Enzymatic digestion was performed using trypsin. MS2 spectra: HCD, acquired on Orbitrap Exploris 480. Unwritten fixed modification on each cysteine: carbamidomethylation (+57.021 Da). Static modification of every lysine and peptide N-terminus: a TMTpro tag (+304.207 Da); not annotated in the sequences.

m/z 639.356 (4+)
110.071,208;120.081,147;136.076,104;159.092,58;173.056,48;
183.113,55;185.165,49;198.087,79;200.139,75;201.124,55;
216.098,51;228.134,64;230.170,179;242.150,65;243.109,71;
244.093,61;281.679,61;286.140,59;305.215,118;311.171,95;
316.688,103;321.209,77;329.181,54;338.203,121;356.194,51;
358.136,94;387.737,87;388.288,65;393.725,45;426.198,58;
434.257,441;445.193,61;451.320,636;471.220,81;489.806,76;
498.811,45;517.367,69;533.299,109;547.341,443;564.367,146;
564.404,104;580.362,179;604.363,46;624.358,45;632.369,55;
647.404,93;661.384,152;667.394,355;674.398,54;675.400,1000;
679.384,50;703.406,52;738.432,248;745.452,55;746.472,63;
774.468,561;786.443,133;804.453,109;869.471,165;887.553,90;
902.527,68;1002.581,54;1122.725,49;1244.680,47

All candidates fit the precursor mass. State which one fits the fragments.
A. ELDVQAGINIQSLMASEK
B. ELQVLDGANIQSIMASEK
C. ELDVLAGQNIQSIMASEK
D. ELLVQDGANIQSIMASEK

ELQVLDGANIQSIMASEK, choice B.

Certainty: 0.99
Marked peaks:
173.056  internal DG
183.113  internal SI-H2O
198.087  internal QS-H2O
200.139  internal QV-CO
201.124  internal SI
216.098  internal QS
228.134  internal QV
242.150  internal LQ
243.109  internal GAN
244.093  internal DGA
281.679  y2-H2O 2+
286.140  internal LDG
305.215  whole tag
311.171  internal IQS-H2O
329.181  internal IQS
356.194  internal NIQ
358.136  internal DGAN
434.257  b1
451.320  y1
547.341  b2
580.362  y2
647.404  a3
667.394  y3
675.400  b3
738.432  y4
746.472  a4
774.468  b4
869.471  y5
887.553  b5
1002.581  b6
1244.680  b9